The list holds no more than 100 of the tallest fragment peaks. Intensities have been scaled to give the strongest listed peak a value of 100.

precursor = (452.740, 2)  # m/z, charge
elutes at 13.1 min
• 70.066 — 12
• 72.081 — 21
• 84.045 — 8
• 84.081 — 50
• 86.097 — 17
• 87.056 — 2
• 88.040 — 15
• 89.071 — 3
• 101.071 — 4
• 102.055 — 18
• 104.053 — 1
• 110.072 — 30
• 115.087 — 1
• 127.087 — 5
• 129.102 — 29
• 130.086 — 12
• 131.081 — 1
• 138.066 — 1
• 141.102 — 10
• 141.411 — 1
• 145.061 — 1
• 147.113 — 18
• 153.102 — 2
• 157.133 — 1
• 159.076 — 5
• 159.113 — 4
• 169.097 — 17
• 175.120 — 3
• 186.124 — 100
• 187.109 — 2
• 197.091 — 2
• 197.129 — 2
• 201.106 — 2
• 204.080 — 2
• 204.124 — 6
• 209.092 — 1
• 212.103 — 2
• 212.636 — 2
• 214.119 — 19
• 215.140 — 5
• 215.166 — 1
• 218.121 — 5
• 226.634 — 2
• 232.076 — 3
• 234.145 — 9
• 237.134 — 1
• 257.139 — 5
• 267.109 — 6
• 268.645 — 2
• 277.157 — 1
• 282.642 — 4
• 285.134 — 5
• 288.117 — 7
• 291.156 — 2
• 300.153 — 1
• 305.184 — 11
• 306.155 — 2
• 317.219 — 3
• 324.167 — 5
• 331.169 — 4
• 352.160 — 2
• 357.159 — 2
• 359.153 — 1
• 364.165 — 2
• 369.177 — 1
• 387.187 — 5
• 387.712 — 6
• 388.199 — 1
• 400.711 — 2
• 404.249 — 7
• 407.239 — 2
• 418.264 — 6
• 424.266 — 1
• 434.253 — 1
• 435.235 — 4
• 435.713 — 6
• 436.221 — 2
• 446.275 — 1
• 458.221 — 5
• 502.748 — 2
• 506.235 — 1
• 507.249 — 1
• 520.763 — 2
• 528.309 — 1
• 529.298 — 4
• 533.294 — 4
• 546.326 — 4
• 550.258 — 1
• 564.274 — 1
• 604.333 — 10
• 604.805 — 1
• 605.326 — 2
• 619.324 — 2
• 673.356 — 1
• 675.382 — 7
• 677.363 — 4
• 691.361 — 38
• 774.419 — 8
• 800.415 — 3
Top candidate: NVSAEVASK (99%)
Mods: none | Formula: C37H65N11O15 | Calculated mass: 903.4662 Da | Explained intensity: 55% | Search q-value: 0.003 | Neutral mass: 903.465 Da | Residues whose order the peaks leave open: N1-V2
Explained peaks:
y1: 147.113
y2: 234.145
y3: 305.184
y4: 404.249
y5: 533.294
y6: 604.333
y7: 691.361
b2: 214.119
y1-18: 129.102
y1-17: 130.086
y7-18: 673.356
b2-17: 197.091
a1: 87.056
a2: 186.124
internal-SAE: 288.117
internal-AEV: 300.153
internal-VSAE: 387.187
imm V: 72.081
imm E-18: 84.045
imm K-17: 84.081
imm E: 102.055
Looks chimeric with: KSVHEPMQTGLK [z=3] - y3 317.219, y4 418.264, y5 546.326, y6 677.363, y7 774.419

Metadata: The enzyme used for digestion was trypsin. These spectra were measured on Q Exactive HF.